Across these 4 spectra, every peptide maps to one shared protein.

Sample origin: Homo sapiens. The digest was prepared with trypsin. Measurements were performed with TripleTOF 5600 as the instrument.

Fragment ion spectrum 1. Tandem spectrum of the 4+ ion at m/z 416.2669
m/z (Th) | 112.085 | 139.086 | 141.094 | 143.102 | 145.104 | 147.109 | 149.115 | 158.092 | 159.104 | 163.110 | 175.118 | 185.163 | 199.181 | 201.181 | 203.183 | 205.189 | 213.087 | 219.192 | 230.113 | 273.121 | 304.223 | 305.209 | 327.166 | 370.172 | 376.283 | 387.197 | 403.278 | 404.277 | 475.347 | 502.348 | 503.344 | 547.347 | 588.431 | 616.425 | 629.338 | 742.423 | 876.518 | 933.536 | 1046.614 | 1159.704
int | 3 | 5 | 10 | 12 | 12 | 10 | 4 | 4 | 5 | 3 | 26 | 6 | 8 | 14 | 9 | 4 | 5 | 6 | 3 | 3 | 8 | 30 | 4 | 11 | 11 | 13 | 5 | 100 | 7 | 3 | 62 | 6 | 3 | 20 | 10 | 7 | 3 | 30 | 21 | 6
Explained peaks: 112.085 (R-NH3 immonium); 158.092 (y_1-NH3); 175.118 (y_1); 213.087 (internal PD); 273.121 (y_2-NH3); 305.209 (whole tag); 370.172 (y_3-NH3); 376.283 (a_1); 387.197 (y_3); 404.277 (b_1); 475.347 (a_2); 503.344 (b_2); 547.347 (internal GGK(+304.21)); 588.431 (a_3); 616.425 (b_3); 876.518 (y_5); 933.536 (y_6); 1046.614 (y_7); 1159.704 (y_8)
Assignment: (+304.21)-VVLIGGK(+304.21)PDR (very strong)

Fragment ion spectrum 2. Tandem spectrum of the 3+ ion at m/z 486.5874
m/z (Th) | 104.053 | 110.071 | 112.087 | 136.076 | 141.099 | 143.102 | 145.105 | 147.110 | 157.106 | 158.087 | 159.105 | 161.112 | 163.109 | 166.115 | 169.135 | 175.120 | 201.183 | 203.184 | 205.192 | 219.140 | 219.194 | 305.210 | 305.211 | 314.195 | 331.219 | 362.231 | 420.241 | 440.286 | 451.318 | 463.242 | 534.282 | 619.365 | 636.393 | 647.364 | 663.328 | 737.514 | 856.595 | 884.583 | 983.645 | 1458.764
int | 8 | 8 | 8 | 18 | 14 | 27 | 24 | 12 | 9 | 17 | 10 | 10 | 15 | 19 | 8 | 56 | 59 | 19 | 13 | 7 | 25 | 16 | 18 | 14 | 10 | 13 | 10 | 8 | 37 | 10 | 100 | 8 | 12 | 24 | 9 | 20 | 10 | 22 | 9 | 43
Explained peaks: 104.053 (M immonium); 112.087 (R-NH3 immonium); 136.076 (Y immonium); 157.106 (y_1-H2O); 166.115 (y_2(2+)); 175.120 (y_1); 305.211 (whole tag); 314.195 (y_2-NH3); 331.219 (y_2); 362.231 (b_1); 534.282 (b_3); 647.364 (b_4); 663.328 (y_5-NH3)
Assignment: (+304.21)-GGDLMAYDRR (very strong)

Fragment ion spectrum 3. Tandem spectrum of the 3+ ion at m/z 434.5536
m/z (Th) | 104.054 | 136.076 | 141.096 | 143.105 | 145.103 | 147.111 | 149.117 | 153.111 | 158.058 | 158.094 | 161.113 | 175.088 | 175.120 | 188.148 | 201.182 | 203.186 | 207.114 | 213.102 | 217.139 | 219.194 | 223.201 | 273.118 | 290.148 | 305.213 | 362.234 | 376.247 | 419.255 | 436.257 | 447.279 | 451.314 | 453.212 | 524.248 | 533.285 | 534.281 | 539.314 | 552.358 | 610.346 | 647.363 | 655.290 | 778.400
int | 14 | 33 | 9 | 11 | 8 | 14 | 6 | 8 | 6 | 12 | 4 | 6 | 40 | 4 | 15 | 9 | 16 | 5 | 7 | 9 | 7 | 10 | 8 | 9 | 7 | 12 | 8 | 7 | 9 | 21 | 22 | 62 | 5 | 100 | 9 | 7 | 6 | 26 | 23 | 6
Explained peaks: 104.054 (M immonium); 136.076 (Y immonium); 158.094 (y_1-NH3); 175.120 (y_1); 273.118 (y_2-NH3); 290.148 (y_2); 305.213 (whole tag); 362.234 (b_1); 419.255 (b_2); 453.212 (y_3); 524.248 (y_4); 534.281 (b_3); 647.363 (b_4); 655.290 (y_5); 778.400 (b_5)
Assignment: (+304.21)-GGDLMAYDR (very strong)

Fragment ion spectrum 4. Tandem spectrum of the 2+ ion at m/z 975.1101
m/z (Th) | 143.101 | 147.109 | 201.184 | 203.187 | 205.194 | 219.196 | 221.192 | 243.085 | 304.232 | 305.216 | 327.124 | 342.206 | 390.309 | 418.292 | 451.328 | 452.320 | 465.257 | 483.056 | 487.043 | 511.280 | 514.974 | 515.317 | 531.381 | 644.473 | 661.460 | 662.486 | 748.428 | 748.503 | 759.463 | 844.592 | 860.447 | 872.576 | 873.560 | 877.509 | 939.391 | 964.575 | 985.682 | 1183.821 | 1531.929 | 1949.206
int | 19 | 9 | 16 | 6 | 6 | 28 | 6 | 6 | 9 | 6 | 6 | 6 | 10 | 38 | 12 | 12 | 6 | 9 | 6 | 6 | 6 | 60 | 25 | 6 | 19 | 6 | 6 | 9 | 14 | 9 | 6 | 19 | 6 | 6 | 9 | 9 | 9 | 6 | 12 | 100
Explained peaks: 305.216 (whole tag); 342.206 (internal ILD); 390.309 (a_1); 418.292 (b_1); 531.381 (b_2); 644.473 (b_3); 661.460 (y_3); 872.576 (b_5); 964.575 (y_6); 1531.929 (y_11)
Assignment: (+304.21)-IILDLISESPIK(+304.21) (very strong)

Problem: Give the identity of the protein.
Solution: Heterogeneous nuclear ribonucleoprotein K (HNRNPK, P61978).

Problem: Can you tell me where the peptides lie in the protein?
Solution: VVLIGGKPDR (192-201), IILDLISESPIK (208-219), GGDLMAYDR (317-325), GGDLMAYDRR (317-326).

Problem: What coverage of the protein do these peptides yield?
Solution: 32 of the 463 residues, or 7%.